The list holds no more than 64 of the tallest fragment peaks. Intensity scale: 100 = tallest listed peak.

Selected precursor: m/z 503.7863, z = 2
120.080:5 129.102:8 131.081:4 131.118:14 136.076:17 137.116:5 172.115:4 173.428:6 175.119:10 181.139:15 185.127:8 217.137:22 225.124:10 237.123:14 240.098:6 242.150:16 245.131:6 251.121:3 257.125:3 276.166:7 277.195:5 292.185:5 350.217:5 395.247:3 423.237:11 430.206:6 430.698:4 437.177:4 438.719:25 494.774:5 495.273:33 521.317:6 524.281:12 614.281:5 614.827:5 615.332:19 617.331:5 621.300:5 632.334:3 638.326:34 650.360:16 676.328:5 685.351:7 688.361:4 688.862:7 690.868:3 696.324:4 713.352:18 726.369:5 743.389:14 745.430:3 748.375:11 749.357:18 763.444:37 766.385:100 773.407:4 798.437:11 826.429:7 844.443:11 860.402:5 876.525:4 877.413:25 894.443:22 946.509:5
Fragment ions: [(136.076, "imm. Y"), (181.139, "y1"), (217.137, "b2-NH3"), (277.195, "y2-NH3"), (495.273, "precursor-NH3^2"), (614.281, "b5"), (685.351, "a6"), (696.324, "b6-NH3"), (713.352, "b6"), (773.407, "y6"), (798.437, "a7"), (826.429, "b7"), (844.443, "y7")]
Candidates, best first:
1. R[+6.0201]AC[+57.0215]YGVLR[+6.0201] | 0.99
Modified residues: a heavy SILAC label on R1, carbamidomethylation on C3 and a heavy SILAC label on R8
Chemical formula: C30[13C]12H71N15O11S
Species: Homo sapiens
Order not fixed by the main ion series: C3-G5

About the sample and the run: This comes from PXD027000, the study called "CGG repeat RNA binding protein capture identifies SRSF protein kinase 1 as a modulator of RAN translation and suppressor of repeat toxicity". The sample under study is from Homo sapiens. Conditions of this sample: strain: HEK293T; material: cells; extract: FLAG pull-down of PP7-tagged RNA. Digested with trypsin. The peptide ions were fragmented by HCD; the mass spectrometer was Orbitrap Fusion.